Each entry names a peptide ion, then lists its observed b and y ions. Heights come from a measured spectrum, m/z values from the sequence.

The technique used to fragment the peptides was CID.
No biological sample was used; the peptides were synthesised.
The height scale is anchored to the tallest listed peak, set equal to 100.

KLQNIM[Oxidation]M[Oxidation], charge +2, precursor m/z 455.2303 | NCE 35
'166.053','30' y1;
'242.186','12' b2;
'242.648','1' b4 2+;
'313.089','100' y2;
'370.245','69' b3;
'372.707','4' b6 2+;
'426.173','24' y3;
'484.288','14' b4;
'540.216','81' y4;
'597.372','86' b5;
'668.274','19' y5;
'744.407','71' b6

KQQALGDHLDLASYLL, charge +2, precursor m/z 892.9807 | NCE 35
'553.783','1' b10 2+;
'569.341','3' b5;
'610.325','2' b11 2+;
'645.844','7' b12 2+;
'679.403','2' y6;
'689.360','5' b13 2+;
'741.389','4' b7;
'770.891','34' b14 2+;
'827.433','100' b15 2+;
'828.933','22' y15 2+;
'878.448','2' b8;
'991.532','4' b9;
'1044.572','3' y9;
'1106.559','5' b10;
'1216.621','3' y11;
'1219.643','5' b11;
'1290.680','6' b12;
'1329.705','1' y12;
'1377.712','2' b13

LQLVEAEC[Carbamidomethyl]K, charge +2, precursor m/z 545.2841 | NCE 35
'242.150','37' b2;
'307.143','6' y2;
'355.234','18' b3;
'436.186','4' y3;
'454.302','12' b4;
'488.742','4' y8 2+;
'507.223','10' y4;
'583.345','3' b5;
'636.266','29' y5;
'654.382','2' b6;
'735.334','39' y6;
'783.425','4' b7;
'848.418','100' y7;
'943.455','2' b8

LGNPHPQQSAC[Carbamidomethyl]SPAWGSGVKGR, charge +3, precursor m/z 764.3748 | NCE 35
'285.156','2' b3;
'308.664','2' b6 2+;
'330.693','2' y7 2+;
'360.235','3' y3;
'372.693','2' b7 2+;
'382.208','2' b4;
'423.733','10' y8 2+;
'436.722','4' b8 2+;
'459.304','5' y4;
'480.238','2' b9 2+;
'507.778','35' y10 2+;
'515.757','3' b10 2+;
'516.325','8' y5;
'519.267','12' b5;
'551.294','8' y11 2+;
'595.772','5' b11 2+;
'603.357','12' y6;
'616.320','4' b6;
'631.309','15' y12 2+;
'639.288','7' b12 2+;
'660.379','52' y7;
'666.828','5' y13 2+;
'687.815','5' b13 2+;
'710.344','13' y14 2+;
'723.333','13' b14 2+;
'744.379','8' b7;
'774.373','3' y15 2+;
'816.373','8' b15 2+;
'838.402','3' y16 2+;
'844.884','4' b16 2+;
'846.458','27' y8;
'872.437','7' b8;
'886.928','100' y17 2+;
'888.400','9' b17 2+;
'916.910','1' b18 2+;
'917.495','11' y9;
'955.458','7' y18 2+;
'959.469','2' b9;
'966.445','4' b19 2+;
'1003.984','28' y19 2+;
'1014.548','36' y10;
'1030.506','10' b10;
'1059.003','4' b21 2+;
'1089.516','3' y21 2+;
'1101.580','11' y11;
'1190.537','5' b11;
'1261.611','4' y12;
'1277.569','14' b12;
'1419.680','2' y14;
'1445.659','5' b14;
'1631.738','1' b15

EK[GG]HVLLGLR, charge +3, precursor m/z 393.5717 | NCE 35
'175.119','3' y1;
'229.658','4' y4 2+;
'286.200','10' y5 2+;
'288.203','4' y2;
'304.661','3' b4 2+;
'335.734','17' y6 2+;
'345.224','59' y3;
'361.203','25' b5 2+;
'372.188','10' b2;
'404.264','7' y7 2+;
'417.745','10' b6 2+;
'458.309','100' y4;
'502.798','1' b8 2+;
'509.247','6' b3;
'571.393','45' y5;
'608.315','2' b4;
'670.461','3' y6

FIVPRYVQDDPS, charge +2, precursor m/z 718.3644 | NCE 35
'203.103','5' y2;
'261.160','25' b2;
'318.130','5' y3;
'360.228','17' b3;
'433.157','3' y4;
'457.281','1' b4;
'502.290','2' b8 2+;
'538.754','19' y9 2+;
'559.803','4' b9 2+;
'561.215','12' y5;
'588.288','23' y10 2+;
'613.382','24' b5;
'617.317','11' b10 2+;
'644.830','4' y11 2+;
'660.284','5' y6;
'665.843','26' b11 2+;
'776.445','6' b6;
'823.347','3' y7;
'875.514','31' b7;
'979.448','2' y8;
'1003.572','20' b8;
'1076.501','100' y9;
'1118.599','17' b9;
'1175.569','19' y10;
'1233.626','80' b10

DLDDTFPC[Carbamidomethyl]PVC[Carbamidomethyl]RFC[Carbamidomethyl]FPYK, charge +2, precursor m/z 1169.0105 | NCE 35
'344.145','1' b3;
'407.229','17' y3;
'459.172','2' b4;
'554.297','9' y4;
'560.220','4' b5;
'638.802','2' y9 2+;
'687.328','6' y10 2+;
'707.288','4' b6;
'714.328','4' y5;
'767.344','2' y11 2+;
'804.341','2' b7;
'815.870','51' y12 2+;
'861.396','8' y6;
'889.404','25' y13 2+;
'892.365','2' b14 2+;
'939.928','100' y14 2+;
'964.372','5' b8;
'965.900','4' b15 2+;
'997.442','74' y15 2+;
'1014.426','2' b16 2+;
'1017.497','12' y7;
'1054.955','16' y16 2+;
'1061.424','9' b9;
'1095.958','7' b17 2+;
'1111.497','65' y17 2+;
'1160.493','13' b10;
'1177.528','10' y8;
'1276.597','2' y9;
'1320.524','2' b11;
'1373.649','48' y10;
'1476.625','6' b12;
'1533.680','4' y11;
'1623.693','11' b13;
'1630.733','76' y12;
'1777.801','8' y13;
'1783.724','15' b14;
'1930.792','59' b15

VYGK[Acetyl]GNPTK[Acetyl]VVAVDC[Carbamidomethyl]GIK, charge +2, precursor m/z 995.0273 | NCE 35
'317.218','1' y3;
'477.249','15' y4;
'490.266','7' b4;
'547.287','2' b5;
'592.276','42' y5;
'616.339','9' y11 2+;
'649.859','2' b12 2+;
'661.330','20' b6;
'664.866','3' y12 2+;
'691.344','18' y6;
'699.393','2' b13 2+;
'750.398','2' y14 2+;
'758.383','3' b7;
'762.381','63' y7;
'835.451','7' y15 2+;
'836.922','1' b15 2+;
'859.431','5' b8;
'861.450','48' y8;
'863.961','52' y16 2+;
'865.433','2' b16 2+;
'921.975','1' b17 2+;
'945.493','8' y17 2+;
'960.518','39' y9;
'1029.536','18' b9;
'1128.605','25' b10;
'1130.624','14' y10;
'1227.673','32' b11;
'1231.672','4' y11;
'1298.710','15' b12;
'1328.724','100' y12;
'1397.779','31' b13;
'1442.767','16' y13;
'1499.789','42' y14;
'1512.806','9' b14;
'1726.916','2' y16;
'1842.942','3' b17

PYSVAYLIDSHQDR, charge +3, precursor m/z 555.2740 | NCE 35
'175.119','2' y1;
'261.123','7' b2;
'278.135','1' y4 2+;
'290.146','1' y2;
'321.651','7' y5 2+;
'348.155','4' b3;
'379.165','3' y6 2+;
'418.204','5' y3;
'435.707','7' y7 2+;
'447.224','2' b4;
'492.249','6' y8 2+;
'518.261','4' b5;
'573.781','9' y9 2+;
'609.299','11' y10 2+;
'623.809','2' b11 2+;
'642.295','6' y5;
'658.833','13' y11 2+;
'681.324','4' b6;
'702.349','100' y12 2+;
'745.352','4' b13 2+;
'757.322','14' y6;
'783.881','31' y13 2+;
'794.408','4' b7;
'870.406','6' y7;
'983.490','2' y8;
'1022.519','1' b9

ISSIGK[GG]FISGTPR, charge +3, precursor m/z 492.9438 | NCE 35
'201.123','8' b2;
'259.140','2' y5 2+;
'272.172','4' y2;
'288.155','3' b3;
'315.682','6' y6 2+;
'373.219','9' y3;
'389.216','6' y7 2+;
'401.239','9' b4;
'424.237','5' b7 2+;
'430.241','32' y4;
'458.261','7' b5;
'480.779','100' b8 2+;
'510.285','8' y8 2+;
'517.273','82' y5;
'524.295','11' b9 2+;
'538.796','17' y9 2+;
'552.806','1' b10 2+;
'595.338','7' y10 2+;
'603.330','1' b11 2+;
'630.357','15' y6;
'638.854','44' y11 2+;
'651.856','1' b12 2+;
'682.370','17' y12 2+;
'700.399','6' b6;
'777.425','2' y7;
'847.467','9' b7;
'960.551','2' b8

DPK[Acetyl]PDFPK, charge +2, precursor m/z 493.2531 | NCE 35
'213.087','2' b2;
'244.166','7' y2;
'383.193','56' b3;
'387.213','32' y6 2+;
'391.234','16' y3;
'435.740','54' y7 2+;
'480.245','2' b4;
'506.261','1' y4;
'595.272','9' b5;
'603.314','100' y5;
'742.341','9' b6;
'773.419','12' y6

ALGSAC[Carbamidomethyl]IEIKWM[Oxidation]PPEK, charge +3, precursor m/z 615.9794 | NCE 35
'185.128','2' b2;
'522.781','2' y8 2+;
'587.302','1' y9 2+;
'673.334','2' b7;
'723.860','4' y11 2+;
'759.378','6' y12 2+;
'802.376','8' b8;
'803.376','5' y6;
'831.405','100' y14 2+

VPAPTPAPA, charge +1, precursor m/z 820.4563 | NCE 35
'268.166','3' b3;
'355.198','24' y4;
'365.218','3' b4;
'456.245','3' y5;
'466.266','44' b5;
'553.298','85' y6;
'563.319','3' b6;
'624.335','31' y7;
'634.356','100' b7;
'721.388','26' y8;
'731.409','17' b8